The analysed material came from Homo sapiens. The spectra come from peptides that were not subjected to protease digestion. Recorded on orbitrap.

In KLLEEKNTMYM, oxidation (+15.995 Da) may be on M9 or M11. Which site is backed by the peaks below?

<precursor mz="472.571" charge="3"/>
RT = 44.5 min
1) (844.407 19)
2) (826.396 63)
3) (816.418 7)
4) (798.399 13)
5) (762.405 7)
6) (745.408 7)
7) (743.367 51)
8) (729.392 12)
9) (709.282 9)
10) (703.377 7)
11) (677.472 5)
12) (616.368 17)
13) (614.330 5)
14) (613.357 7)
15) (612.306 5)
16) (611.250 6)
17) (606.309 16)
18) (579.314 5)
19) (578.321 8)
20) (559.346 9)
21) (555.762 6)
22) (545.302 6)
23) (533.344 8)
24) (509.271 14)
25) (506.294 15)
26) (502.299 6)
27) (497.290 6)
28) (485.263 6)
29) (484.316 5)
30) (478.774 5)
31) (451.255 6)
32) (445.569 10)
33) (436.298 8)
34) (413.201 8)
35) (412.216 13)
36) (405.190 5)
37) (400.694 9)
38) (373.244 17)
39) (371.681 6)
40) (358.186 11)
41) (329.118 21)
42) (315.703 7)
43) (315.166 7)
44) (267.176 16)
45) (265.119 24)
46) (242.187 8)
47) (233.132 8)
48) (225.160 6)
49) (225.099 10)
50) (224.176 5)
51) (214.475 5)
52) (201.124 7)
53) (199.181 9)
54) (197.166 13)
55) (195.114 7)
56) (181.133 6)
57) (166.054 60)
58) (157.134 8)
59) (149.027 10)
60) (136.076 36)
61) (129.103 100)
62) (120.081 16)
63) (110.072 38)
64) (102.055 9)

The position is M11, as in KLLEEKNTMYM(ox). The ions y1 at 166.054 and y2 at 329.118 fit M11 and not M9.

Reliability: almost certain, 99%
Fragment annotation: immonium E 102.055; immonium Y 136.076; y1 166.054; b2-H2O 224.176; b2-NH3 225.160; b2 242.187; y2-CH4SO 265.119; y2 329.118; b8++ 478.774; b4 484.316; y5-CH4SO 611.250; b5 613.357